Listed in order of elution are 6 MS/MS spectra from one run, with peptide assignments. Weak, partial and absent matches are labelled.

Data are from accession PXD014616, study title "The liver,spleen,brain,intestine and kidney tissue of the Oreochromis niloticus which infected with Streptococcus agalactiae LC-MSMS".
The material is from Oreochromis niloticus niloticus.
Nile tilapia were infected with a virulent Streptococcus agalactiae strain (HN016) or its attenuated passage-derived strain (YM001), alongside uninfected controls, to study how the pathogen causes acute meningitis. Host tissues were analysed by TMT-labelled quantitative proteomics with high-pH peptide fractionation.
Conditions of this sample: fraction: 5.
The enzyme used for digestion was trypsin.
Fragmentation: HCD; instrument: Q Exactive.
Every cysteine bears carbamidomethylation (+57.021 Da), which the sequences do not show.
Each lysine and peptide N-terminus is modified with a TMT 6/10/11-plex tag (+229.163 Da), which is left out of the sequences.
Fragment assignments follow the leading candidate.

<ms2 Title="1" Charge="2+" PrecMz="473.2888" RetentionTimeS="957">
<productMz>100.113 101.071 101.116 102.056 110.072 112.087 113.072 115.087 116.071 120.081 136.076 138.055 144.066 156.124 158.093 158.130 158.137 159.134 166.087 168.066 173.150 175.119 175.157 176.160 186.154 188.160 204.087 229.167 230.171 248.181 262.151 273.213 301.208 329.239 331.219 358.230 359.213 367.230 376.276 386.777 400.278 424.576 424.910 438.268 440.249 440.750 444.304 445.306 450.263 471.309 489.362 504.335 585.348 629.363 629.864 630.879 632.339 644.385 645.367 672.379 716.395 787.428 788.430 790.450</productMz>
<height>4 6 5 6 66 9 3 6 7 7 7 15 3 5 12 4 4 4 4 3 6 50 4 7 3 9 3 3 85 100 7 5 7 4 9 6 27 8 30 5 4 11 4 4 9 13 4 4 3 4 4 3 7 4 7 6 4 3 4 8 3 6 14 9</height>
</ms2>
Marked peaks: y1 +R at 175.12 | y6 at 645.37 | b1 +A at 301.21 | b2 +V at 400.28 | b3 +A at 471.31 | b4 +N at 585.35 | b5 +S at 672.38 | y1-NH3 at 158.09 | a1 at 273.21 | imm(R-NH3) at 112.09 | cleaved tag at 230.17
Plausible peptides:
* AVANSVR - 0.60
Measured neutral mass: 944.563 Da

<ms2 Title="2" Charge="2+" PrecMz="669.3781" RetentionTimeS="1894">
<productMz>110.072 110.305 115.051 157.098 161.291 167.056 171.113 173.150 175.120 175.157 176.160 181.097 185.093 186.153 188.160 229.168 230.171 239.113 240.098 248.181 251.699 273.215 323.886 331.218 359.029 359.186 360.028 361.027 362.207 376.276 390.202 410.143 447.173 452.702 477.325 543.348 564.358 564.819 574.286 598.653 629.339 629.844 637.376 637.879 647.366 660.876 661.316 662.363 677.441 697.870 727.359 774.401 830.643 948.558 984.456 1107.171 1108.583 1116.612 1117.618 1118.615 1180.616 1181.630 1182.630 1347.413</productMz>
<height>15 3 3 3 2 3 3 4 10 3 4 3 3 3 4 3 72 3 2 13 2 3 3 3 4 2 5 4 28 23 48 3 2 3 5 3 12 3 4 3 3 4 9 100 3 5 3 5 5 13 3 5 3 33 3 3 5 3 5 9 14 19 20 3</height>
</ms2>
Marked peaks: y1 +K at 376.28 | y2 +T at 477.33 | y3 +S at 564.36 | y4 +L at 677.44 | y7 +PSS at 948.56 | b1 +C at 390.20 | b3 +PS at 574.29 | b4 +S at 661.32 | b5 +L at 774.40 | a1 at 362.21 | cleaved tag at 230.17
Plausible peptides:
* CPSSLSTK - 0.85
Matched intensity: 40%
Protein match: ArfGAP with GTPase domain, ankyrin repeat and PH domain 2 (AGAP2, I3KIA3)
Measured neutral mass: 1336.742 Da
Residues the ladder does not order: P2-S3

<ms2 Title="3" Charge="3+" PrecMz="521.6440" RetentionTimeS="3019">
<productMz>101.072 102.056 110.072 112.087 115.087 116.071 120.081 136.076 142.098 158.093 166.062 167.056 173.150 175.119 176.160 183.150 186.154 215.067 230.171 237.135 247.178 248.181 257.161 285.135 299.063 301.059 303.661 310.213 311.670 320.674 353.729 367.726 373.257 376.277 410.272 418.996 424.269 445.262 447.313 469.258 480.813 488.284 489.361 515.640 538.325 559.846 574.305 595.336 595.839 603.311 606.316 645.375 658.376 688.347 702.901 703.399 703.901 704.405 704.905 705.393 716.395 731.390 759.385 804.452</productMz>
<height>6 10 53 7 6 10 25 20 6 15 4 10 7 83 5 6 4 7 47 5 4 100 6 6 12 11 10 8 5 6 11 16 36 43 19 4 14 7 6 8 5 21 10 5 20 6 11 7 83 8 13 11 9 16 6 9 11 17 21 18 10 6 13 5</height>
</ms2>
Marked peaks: none
Plausible peptides: no reliable match
Measured neutral mass: 1561.910 Da
Seems to contain ions of: TNENAVVHFFR [z=3] - y1 at 175.12 | b2 at 445.26 | y3 at 469.26 | b3 at 574.31 | y4 at 606.32 | b4 at 688.35 | b5 at 759.39 | y6 at 804.45

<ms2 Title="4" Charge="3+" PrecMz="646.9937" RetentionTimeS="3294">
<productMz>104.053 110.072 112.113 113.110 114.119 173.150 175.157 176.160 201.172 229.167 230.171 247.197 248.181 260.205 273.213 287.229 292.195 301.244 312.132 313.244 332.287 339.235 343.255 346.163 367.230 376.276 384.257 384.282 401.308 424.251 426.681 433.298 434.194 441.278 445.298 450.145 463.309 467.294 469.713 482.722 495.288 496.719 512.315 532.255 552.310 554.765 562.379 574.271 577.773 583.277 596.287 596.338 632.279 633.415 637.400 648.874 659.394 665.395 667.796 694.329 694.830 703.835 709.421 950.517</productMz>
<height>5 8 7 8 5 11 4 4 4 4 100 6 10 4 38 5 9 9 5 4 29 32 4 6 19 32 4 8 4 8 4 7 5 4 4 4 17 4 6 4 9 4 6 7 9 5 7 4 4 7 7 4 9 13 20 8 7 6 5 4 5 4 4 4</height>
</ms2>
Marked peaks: none
Plausible peptides: unidentified
Measured neutral mass: 1937.959 Da

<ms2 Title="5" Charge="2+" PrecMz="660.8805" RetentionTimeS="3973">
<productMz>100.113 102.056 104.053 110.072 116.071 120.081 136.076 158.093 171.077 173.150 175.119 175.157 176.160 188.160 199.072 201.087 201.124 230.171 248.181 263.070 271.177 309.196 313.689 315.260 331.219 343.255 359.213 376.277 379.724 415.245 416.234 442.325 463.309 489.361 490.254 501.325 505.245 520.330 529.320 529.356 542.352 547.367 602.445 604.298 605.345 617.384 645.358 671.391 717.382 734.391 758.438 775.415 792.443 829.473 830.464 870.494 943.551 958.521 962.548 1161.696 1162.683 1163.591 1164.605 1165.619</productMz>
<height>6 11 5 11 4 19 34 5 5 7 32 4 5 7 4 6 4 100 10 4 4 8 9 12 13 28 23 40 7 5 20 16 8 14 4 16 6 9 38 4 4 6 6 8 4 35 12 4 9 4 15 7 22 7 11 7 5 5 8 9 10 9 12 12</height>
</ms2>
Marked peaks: y1 +R at 175.12 | y6 at 792.44 | y8 +GI at 962.55 | b1 +E at 359.21 | b2 +G at 416.23 | b3 +I at 529.32 | b6 +PPF at 870.49 | y1-NH3 at 158.09 | y2-NH3 at 271.18 | y6-NH3 at 775.42 | a1 at 331.22 | a3 at 501.33 | int PPFY at 505.25 | imm(E) at 102.06 | imm(F) at 120.08 | imm(Y) at 136.08 | cleaved tag at 230.17
Plausible peptides:
* EGIPPFYIR - 0.60
Measured neutral mass: 1319.746 Da

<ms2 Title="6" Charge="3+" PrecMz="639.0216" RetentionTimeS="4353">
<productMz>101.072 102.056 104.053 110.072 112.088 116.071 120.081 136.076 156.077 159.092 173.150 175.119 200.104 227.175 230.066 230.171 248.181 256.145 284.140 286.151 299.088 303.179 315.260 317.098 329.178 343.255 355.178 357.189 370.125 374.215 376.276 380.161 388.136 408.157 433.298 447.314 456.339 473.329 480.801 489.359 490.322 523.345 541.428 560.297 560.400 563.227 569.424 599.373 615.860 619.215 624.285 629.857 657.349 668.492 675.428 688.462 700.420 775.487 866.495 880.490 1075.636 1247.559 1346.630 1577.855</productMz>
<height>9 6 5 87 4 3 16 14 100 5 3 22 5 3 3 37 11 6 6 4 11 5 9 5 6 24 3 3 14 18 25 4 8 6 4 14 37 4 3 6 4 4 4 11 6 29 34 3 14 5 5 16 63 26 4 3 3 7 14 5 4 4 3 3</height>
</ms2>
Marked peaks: none
Plausible peptides: no reliable match
Measured neutral mass: 1914.043 Da